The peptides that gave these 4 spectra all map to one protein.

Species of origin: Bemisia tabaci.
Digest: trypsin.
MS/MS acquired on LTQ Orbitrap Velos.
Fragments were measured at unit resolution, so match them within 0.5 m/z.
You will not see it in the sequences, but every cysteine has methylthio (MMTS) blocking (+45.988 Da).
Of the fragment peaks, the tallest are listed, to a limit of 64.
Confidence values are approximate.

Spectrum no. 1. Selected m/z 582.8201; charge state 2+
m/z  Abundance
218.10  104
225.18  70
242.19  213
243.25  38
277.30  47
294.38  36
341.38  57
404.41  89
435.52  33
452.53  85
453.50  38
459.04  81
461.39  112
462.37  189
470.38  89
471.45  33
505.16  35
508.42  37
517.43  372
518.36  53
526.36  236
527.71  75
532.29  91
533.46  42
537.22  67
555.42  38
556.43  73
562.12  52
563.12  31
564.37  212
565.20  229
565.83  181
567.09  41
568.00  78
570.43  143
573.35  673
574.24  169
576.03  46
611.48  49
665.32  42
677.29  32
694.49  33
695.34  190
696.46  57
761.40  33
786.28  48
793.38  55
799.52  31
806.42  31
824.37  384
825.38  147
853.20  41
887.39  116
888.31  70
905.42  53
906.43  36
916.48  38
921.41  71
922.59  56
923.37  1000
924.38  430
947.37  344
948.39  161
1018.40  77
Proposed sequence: IQVEYKGEAK
Posterior probability: 0.90
Other possibilities: -
Peak annotations:
m/z 923.37: y8
m/z 573.35: p-H2O++
m/z 924.38: y8 isotope
m/z 824.37: y7
m/z 517.43: y9-H2O++
m/z 947.37: b8
m/z 526.36: y9++
m/z 242.19: b2
m/z 695.34: y6
m/z 462.37: y8++
m/z 948.39: b8 isotope
m/z 825.38: y7 isotope
m/z 218.10: y2
m/z 532.29: y5
m/z 470.38: b4
m/z 1018.40: b9
m/z 225.18: b2-NH3
m/z 696.46: y6 isotope
m/z 341.38: b3
m/z 905.42: y8-H2O
m/z 533.46: y5 isotope
m/z 761.40: b6
m/z 471.45: b4 isotope
m/z 677.29: y6-H2O
m/z 806.42: y7-H2O

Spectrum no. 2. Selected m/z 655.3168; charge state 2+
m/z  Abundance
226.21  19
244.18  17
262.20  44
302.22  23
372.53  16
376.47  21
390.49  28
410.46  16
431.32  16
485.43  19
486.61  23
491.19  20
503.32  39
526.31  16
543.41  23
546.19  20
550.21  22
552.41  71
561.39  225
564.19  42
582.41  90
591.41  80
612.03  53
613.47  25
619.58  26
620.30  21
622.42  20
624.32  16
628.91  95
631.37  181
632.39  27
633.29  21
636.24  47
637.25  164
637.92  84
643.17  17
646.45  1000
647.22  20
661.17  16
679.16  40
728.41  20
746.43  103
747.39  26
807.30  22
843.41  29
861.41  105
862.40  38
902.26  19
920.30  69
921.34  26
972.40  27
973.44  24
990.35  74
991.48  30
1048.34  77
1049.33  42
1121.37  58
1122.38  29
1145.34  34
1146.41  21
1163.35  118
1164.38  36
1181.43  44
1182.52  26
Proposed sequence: STMEDDKLKDK
Posterior probability: 0.99
Other possibilities: -
Peak annotations:
m/z 646.45: p-H2O++
m/z 561.39: y9++
m/z 631.37: y5
m/z 1163.35: b10
m/z 861.41: y7
m/z 746.43: y6
m/z 582.41: b10++
m/z 1048.34: b9
m/z 990.35: y8
m/z 920.30: b8
m/z 1121.37: y9
m/z 262.20: y2
m/z 564.19: b5
m/z 1049.33: b9 isotope
m/z 679.16: b6
m/z 503.32: y4
m/z 862.40: y7 isotope
m/z 1164.38: b10 isotope
m/z 1145.34: b10-H2O
m/z 991.48: y8 isotope
m/z 843.41: y7-H2O
m/z 1122.38: y9 isotope
m/z 632.39: y5 isotope
m/z 972.40: y8-H2O
m/z 921.34: b8 isotope
m/z 747.39: y6 isotope
m/z 613.47: y5-H2O
m/z 302.22: b3-H2O
m/z 807.30: b7
m/z 728.41: y6-H2O
m/z 546.19: b5-H2O
m/z 661.17: b6-H2O

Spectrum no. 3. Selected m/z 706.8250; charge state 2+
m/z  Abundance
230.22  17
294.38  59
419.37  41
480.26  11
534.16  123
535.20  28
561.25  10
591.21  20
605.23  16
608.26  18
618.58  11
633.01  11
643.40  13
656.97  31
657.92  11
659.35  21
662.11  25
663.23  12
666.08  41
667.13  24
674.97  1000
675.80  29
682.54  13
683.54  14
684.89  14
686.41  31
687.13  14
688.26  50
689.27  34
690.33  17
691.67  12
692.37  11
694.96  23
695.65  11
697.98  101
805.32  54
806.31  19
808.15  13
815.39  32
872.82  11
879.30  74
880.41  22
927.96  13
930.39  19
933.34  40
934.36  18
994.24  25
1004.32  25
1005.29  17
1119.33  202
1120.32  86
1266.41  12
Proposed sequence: RFDDATVQADM(+15.99)K
Posterior probability: 0.99
Other possibilities: -
Peak annotations:
m/z 1119.33: b10
m/z 534.16: b4
m/z 697.98: p-H2O++
m/z 1120.32: b10 isotope
m/z 879.30: y8
m/z 805.32: b7
m/z 688.26: b6-H2O
m/z 933.34: b8
m/z 535.20: b4 isotope
m/z 1004.32: b9
m/z 994.24: y9
m/z 880.41: y8 isotope
m/z 806.31: b7 isotope
m/z 934.36: b8 isotope
m/z 1005.29: b9 isotope

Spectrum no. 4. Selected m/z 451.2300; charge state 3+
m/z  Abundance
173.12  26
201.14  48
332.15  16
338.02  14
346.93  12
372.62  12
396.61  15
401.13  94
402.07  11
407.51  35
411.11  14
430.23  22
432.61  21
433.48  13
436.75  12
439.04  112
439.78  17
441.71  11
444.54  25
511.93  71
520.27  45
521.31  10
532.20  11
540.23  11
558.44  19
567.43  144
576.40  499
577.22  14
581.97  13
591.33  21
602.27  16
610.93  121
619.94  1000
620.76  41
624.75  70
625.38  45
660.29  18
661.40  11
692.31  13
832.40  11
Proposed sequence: ISESDKTAIMEK
Posterior probability: 0.99
Other possibilities: -
Peak annotations:
m/z 619.94: y11++
m/z 576.40: y10++
m/z 567.43: y10-H2O++
m/z 610.93: y11-H2O++
m/z 511.93: y9++
m/z 201.14: b2
m/z 520.27: y4
m/z 173.12: a2
m/z 591.33: y5
m/z 660.29: b6
m/z 832.40: b8
m/z 521.31: y4 isotope

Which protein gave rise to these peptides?
Heat shock 70 kDa protein cognate 4 (hsp70, Q45XA6).

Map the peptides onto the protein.
RFDDATVQADMK (77-88), IQVEYKGEAK (103-112), STMEDDKLKDK (553-563), ISESDKTAIMEK (564-575).

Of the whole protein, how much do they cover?
7% of the sequence (45 out of 651 residues).